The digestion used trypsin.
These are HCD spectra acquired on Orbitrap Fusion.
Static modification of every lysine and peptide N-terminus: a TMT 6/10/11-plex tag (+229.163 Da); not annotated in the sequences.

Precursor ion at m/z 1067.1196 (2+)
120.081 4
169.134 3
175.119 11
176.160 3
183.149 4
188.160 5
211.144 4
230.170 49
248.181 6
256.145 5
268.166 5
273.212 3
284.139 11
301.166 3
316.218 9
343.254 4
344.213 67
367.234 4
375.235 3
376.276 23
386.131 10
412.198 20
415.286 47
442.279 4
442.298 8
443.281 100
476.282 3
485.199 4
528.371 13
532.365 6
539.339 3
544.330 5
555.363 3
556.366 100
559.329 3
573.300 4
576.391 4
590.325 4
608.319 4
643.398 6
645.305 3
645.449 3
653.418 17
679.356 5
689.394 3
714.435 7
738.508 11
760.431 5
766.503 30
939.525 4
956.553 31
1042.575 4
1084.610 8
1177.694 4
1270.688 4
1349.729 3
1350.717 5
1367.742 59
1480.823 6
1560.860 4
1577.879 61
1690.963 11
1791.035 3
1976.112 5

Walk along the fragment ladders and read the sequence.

The neutral mass is 2132.225 Da for the 2+ precursor at m/z 1067.1196.

y fragments, read from the C-terminus, starting with one water and one proton (19.018):
y1 175.119: +156.101 = R
y3 375.235: +200.116 = a gap, perhaps L/I + S, or T + V
y4 476.282: +101.047 = T
y5 590.325: +114.043 = N
y6 689.394: +99.069 = V
y7 760.431: +71.037 = A
y9 956.553: +196.122 = a gap, perhaps P + V
y10 1084.610: +128.057 = Q
y11 1270.688: +186.078 = W
y12 1367.742: +97.054 = P
y13 1480.823: +113.081 = L/I
y14 1577.879: +97.056 = P
y15 1690.963: +113.084 = L/I
Spacing between the final y ion and MH+: 442.27 = a gap, perhaps G + R, or N + V, after taking off the terminal +229.16

For the b series, read from the N-terminus and start from a proton (1.007):
b1 344.213: +343.206 = N with the terminal +229.16
b2 443.281: +99.068 = V
b3 556.366: +113.085 = L/I
b4 653.418: +97.052 = P
b5 766.503: +113.085 = L/I
b 1177.694: +411.191 = a gap of unknown composition

Partial sequence: NVLPLPWQ[196.122]AVNT[200.116]R. L = Leu or Ile.

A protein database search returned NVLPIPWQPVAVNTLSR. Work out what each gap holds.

The gap of 196.122 is PV, calculated 196.121.
The gap of 200.116 is LS, calculated 200.116.
Calculated mass 2132.231 Da; observed 2132.225 Da.

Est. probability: 99%
Assignments:
443.28 b2
556.37 b3
344.21 b1
1577.88 y14
1367.74 y12
230.17 cleaved tag
415.29 a2
956.55 y9
766.50 b5
412.20 internal PWQ
653.42 b4
528.37 a3
1690.96 y15
738.51 a5
175.12 y1
284.14 internal PW
316.22 a1
1084.61 y10
1480.82 y13
760.43 y7
256.15 internal PW-CO
679.36 internal PWQPVA
1350.72 y12-NH3
268.17 internal PVA
211.14 internal LP
939.53 y9-NH3
590.33 y5
183.15 internal LP-CO
1560.86 y14-NH3
1270.69 y11
608.32 internal PWQPV
367.23 internal PVAV
1177.69 b8
573.30 y5-NH3
689.39 y6
539.34 b3-NH3
476.28 y4
1349.73 y12-H2O
375.24 y3